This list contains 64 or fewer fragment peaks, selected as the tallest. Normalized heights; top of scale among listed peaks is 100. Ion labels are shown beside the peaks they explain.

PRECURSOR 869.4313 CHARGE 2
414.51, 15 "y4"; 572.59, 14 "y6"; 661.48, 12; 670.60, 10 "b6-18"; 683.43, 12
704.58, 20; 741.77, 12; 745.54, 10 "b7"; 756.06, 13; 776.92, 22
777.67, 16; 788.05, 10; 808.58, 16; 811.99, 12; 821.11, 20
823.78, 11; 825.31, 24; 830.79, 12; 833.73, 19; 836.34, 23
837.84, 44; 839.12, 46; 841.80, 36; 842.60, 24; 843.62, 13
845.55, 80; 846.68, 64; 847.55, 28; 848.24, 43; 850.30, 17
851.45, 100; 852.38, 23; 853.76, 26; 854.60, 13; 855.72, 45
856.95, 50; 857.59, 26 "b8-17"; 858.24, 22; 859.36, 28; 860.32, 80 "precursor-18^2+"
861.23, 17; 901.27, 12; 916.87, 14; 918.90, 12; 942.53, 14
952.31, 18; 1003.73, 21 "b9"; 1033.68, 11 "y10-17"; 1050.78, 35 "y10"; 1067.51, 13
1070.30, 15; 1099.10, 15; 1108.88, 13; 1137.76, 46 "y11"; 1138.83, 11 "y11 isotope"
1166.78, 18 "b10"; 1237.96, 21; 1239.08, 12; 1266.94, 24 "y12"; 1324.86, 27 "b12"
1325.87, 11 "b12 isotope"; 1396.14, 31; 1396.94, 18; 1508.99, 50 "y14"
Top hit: TKLEESGEEYASPAVK, 0.99
PTMs: none | Monoisotopic mass: 1736.8469 Da | Intensity explained: 26% | Backbone bonds with an ion: 8 of 15 | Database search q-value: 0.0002 | Measured neutral mass: 1736.848 Da | Order not fixed by the main ion series: T1-K2, L3-E4, A11-S12, P13-K16

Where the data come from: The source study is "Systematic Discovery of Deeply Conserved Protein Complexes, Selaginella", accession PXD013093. The origin of the sample is Selaginella moellendorffii. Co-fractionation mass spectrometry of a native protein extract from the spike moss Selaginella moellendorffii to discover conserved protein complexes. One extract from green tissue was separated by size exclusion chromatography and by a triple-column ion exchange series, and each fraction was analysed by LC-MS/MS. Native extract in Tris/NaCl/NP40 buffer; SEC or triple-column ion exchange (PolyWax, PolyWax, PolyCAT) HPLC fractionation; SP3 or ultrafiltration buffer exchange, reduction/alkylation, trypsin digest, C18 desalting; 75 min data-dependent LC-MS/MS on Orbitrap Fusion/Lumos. Sample details: run type: fraction series; material: green tissue; extract: native protein extract, size exclusion chromatography; fraction: SEC fraction 23. Peptides were produced with trypsin as the protease. Which instrument? Orbitrap Fusion Lumos. Low-resolution MS/MS; allow 0.5 m/z on fragment masses.